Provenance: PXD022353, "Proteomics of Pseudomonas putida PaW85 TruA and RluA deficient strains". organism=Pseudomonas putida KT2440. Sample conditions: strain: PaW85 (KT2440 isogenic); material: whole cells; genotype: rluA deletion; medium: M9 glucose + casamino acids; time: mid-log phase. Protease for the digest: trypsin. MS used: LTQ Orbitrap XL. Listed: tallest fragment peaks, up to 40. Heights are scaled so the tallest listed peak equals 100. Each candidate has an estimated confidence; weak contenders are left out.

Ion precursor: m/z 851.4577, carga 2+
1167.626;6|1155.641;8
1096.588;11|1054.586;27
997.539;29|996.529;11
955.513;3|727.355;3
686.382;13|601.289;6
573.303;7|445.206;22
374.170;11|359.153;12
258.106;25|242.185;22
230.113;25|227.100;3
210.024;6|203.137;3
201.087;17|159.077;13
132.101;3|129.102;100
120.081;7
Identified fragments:
ion	m/z
y1	132.101
y2	203.137
b2	242.185
b6	686.382
b9	955.513
b10	1054.586
b11	1155.641
internal TQE	359.153
internal PEF	374.170
internal PEFA	445.206
imm(F)	120.081
Interpretation: LKPEFAPATVTQESAL (prob. 90%)
Calculated monoisotopic mass: 1700.8985 Da
Mass error: +1.4 ppm
Share of listed intensity explained: 33%
Backbone bonds with an ion: 7 of 15
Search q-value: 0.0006
Protein match: Peptidoglycan D,D-transpeptidase MrdA (mrdA-II, Q88DL8)
Protein's organism: Pseudomonas putida
Neutral mass: 1700.901 Da